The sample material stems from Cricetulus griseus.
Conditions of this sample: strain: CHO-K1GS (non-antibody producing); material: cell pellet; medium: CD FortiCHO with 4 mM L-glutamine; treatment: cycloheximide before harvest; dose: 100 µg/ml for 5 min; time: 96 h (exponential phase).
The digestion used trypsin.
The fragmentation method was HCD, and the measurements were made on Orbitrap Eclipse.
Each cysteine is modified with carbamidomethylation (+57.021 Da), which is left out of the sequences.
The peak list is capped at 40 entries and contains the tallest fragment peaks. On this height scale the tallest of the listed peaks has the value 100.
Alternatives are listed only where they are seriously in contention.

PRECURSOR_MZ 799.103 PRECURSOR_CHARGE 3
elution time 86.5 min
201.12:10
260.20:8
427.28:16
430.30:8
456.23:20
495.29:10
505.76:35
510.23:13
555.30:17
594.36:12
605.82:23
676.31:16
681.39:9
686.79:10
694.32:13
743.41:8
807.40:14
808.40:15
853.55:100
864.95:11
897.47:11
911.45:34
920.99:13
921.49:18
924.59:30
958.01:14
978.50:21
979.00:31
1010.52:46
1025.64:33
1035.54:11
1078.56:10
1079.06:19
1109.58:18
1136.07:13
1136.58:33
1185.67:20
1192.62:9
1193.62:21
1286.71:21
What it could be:
1. [+42.0106]-ASEKPQDLVVTCTAPVNIAVIK [90%]
PTMs: acetylation on the N-terminus
Molecular formula: C105H179N27O34S
Calculated monoisotopic mass: 2394.2828 Da
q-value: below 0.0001
Organism: Cricetulus griseus
Neutral mass: 2394.287 Da
Interpreted peaks: y(2) at 260.20, y(4) at 430.30, y(8) at 853.55, y(8)++ at 427.28, y(9) at 924.59, y(10) at 1025.64, y(11) at 1185.67, y(12) at 1286.71, b(8) at 911.45, b(8)++ at 456.23, b(9) at 1010.52, b(9)++ at 505.76, b(10) at 1109.58, b(10)++ at 555.30, b(11)++ at 605.82, b(11)-H2O at 1192.62, int VT at 201.12, int PVNIA at 495.29, int PVNIAV at 594.36
Likely interfering peptide: HAVSDPSILDSLDLNENEREVLINNINR [z=4] - b(5) at 510.23, b(7) at 694.32, y(6) at 743.41, b(8) at 807.40